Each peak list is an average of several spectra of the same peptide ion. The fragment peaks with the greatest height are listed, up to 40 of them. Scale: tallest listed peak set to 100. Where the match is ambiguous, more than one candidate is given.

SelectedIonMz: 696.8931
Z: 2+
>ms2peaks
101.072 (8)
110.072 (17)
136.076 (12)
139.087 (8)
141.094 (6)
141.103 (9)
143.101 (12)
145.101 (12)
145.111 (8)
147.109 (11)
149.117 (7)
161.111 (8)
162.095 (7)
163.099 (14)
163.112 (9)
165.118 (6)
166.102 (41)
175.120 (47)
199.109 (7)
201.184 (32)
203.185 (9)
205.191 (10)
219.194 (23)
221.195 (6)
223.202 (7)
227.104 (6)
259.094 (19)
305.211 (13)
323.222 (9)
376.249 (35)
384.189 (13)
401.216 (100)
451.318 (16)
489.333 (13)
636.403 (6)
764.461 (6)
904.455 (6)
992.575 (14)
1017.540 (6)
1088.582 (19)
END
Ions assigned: [(401.22, "y3"), (175.12, "y1"), (376.25, "b1"), (992.58, "b6"), (384.19, "y3-17"), (305.21, "cleaved tag"), (489.33, "b2"), (101.07, "Q immonium"), (199.11, "int PE-28"), (636.40, "b3"), (1017.54, "y8"), (764.46, "b4"), (904.46, "y7"), (227.10, "int PE")]
Rank 1: (itraq8)-ALFQLDPER
Posterior probability: 0.99
Mods: an iTRAQ 8-plex tag on the N-terminus; Calculated mass: 1391.7716 Da; Explained intensity: 46%; Source protein: Dihydroorotate dehydrogenase (quinone) (pyrD, P0A7E1); Location: 9-17

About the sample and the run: In terms of species, the sample is from Escherichia coli. Fragmentation used: HCD.